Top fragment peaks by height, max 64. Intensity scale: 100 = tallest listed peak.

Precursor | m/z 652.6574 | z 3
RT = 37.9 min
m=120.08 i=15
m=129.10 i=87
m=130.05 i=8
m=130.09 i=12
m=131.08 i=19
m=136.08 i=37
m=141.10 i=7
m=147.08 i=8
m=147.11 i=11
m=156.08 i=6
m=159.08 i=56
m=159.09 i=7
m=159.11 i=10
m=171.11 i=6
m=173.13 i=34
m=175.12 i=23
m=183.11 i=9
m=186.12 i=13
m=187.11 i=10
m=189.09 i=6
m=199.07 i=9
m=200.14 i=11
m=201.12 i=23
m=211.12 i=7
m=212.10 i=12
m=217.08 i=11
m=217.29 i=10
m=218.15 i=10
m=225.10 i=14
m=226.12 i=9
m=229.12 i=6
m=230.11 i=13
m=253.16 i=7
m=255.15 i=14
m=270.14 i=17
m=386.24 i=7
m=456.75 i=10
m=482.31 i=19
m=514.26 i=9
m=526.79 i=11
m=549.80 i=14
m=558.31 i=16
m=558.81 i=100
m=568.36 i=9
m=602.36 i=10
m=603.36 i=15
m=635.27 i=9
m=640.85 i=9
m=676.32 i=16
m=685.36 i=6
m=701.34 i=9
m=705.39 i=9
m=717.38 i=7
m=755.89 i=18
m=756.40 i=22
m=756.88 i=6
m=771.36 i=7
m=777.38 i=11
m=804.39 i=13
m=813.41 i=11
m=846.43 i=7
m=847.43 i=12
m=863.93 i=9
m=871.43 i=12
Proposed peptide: TGATDTEVESPTREPLPR, probability 99%
Calculated monoisotopic mass: 1954.9596 Da
Precursor mass error: -4.7 ppm
Matched intensity: 26%
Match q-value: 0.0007
Precursor neutral mass: 1954.950 Da
Fragment matches: 175.12 [y(1)] | 482.31 [y(4)] | 526.79 [y(9)++] | 640.85 [y(11)++] | 755.89 [y(13)++] | 813.41 [y(14)++] | 863.93 [y(15)++] | 159.08 [b(2)] | 230.11 [b(3)] | 255.15 [y(2)-NH3] | 804.39 [y(14)-H2O++] | 212.10 [b(3)-H2O] | 131.08 [a(2)] | 756.40 [y(13)++ 13C]

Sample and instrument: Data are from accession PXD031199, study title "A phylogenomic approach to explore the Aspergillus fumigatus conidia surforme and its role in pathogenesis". The sample: material: conidial surface peptides (trypsin shaving); medium: potato dextrose agar. The protease used was trypsin. Mass spectrometer: Q Exactive HF.